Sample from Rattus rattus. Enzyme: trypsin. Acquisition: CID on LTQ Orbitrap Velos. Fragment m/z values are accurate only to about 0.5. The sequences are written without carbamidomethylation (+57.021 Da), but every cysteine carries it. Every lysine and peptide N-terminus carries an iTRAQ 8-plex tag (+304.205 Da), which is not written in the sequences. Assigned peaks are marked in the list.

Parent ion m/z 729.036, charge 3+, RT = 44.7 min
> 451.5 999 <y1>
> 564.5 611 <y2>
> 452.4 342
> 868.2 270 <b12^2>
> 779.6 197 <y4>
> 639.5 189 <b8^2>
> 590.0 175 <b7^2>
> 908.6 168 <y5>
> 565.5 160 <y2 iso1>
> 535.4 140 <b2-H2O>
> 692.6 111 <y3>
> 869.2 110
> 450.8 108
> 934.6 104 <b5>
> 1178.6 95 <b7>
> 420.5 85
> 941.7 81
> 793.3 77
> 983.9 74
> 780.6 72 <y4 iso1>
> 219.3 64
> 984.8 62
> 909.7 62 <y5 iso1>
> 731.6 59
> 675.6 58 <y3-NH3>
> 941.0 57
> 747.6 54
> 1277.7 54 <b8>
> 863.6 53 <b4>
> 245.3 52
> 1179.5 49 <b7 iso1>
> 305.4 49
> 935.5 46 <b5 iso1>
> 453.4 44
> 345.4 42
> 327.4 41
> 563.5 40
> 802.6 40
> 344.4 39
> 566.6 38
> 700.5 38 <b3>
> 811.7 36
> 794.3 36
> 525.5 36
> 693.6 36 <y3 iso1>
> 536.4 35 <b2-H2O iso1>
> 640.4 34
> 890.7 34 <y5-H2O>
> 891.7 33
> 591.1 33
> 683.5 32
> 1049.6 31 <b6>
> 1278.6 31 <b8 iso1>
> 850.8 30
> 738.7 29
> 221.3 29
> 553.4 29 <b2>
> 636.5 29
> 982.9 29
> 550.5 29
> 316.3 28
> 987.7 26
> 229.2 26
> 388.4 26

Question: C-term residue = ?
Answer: K = lysine.

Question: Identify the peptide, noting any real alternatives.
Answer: M[Oxidation]TM[Oxidation]YADEVESQLK
P(correct): 0.99
Not ruled out: none found

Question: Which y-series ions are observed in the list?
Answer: y1, y2, y3, y4 and y5.

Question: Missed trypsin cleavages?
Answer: None were missed.

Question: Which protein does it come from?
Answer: Nuclear cap-binding protein subunit 3 (Ncbp3, D3ZXL5, Rattus norvegicus), residues 417 to 429.